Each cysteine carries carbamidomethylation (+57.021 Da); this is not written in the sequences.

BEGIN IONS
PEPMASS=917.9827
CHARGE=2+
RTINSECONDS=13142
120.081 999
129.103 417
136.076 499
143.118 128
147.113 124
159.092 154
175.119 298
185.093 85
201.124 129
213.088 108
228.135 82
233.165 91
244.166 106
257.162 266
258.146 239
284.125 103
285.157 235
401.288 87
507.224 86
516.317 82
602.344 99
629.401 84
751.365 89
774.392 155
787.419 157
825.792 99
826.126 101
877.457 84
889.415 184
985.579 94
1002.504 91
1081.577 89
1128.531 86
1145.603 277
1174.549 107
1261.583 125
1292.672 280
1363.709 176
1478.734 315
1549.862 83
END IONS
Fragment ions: imm(F) at 120.081 | y1 at 175.119 | internal NI at 228.135 | b3 at 258.146 | y3 at 401.288 | y4 at 516.317 | y5 at 629.401 | y8 at 985.579 | y9 at 1145.603 | y10 at 1292.672 | y11 at 1363.709 | y12 at 1478.734
Likeliest peptide: SGLVDAFCENILDIIR
Posterior probability: 0.99
Other contenders: none found
Modified residues: only the fixed ones
Chemical formula: C80H131N21O26S
Monoisotopic mass: 1833.9295 Da
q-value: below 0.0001
Observed mass: 1833.951 Da

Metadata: Species sampled: Bombyx mori. Experimental condition: extract: HILIC glycopeptide enrichment, trypsin in-solution digest. Digestion: trypsin. The peptide ions were fragmented by HCD; the mass spectrometer was Q Exactive HF.